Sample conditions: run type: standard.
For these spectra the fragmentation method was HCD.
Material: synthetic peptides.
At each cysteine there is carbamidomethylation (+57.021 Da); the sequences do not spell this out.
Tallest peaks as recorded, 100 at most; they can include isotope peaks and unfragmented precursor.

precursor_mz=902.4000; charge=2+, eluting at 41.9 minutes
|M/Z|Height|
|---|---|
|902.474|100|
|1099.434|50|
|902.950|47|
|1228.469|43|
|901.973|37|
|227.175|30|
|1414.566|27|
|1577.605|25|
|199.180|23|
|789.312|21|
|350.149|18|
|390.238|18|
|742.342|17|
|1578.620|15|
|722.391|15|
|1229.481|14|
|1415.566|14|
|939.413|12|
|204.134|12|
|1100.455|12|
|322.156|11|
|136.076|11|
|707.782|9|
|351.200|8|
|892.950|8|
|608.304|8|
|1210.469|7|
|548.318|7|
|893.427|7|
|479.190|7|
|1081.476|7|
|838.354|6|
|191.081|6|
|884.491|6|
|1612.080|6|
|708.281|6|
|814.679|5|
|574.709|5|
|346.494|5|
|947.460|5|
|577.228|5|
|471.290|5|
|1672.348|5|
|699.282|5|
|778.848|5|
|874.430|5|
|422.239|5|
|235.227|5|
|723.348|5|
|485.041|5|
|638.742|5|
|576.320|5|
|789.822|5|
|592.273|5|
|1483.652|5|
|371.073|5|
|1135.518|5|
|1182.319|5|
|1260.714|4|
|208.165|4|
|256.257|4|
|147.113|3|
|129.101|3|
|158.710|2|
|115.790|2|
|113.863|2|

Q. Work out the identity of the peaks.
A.
| m/z | ion |
|---|---|
| 129.101 | y1-H2O |
| 136.076 | imm(Y) |
| 147.113 | y1 |
| 199.180 | a2 |
| 204.134 | y2 |
| 227.175 | b2 |
| 322.156 | int. YW-CO |
| 350.149 | int. YW |
| 351.200 | y3 |
| 390.238 | b3 |
| 422.239 | y4 |
| 479.190 | int. YWE |
| 576.320 | b4 |
| 592.273 | int. IYWE |
| 608.304 | y6 |
| 707.782 | y12²⁺ |
| 708.281 | y12²⁺ iso1 |
| 789.312 | y13²⁺ |
| 838.354 | y8 |
| 939.413 | y9 |
| 1099.434 | y10 |
| 1210.469 | y11-H2O |
| 1228.469 | y11 |
| 1229.481 | y11 iso1 |
| 1414.566 | y12 |
| 1415.566 | y12 iso1 |

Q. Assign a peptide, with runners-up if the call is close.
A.
- LIYWECTDDGEAFGK, 99%

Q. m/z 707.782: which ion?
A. The annotation at m/z 707.782 is y12²⁺, which stands for the last 12 residues (WECTDDGEAFGK), charge 2+.

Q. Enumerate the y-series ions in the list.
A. y1, y2, y3, y4, y6, y8, y9, y10, y11, y12 and y13.

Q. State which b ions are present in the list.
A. b2, b3 and b4.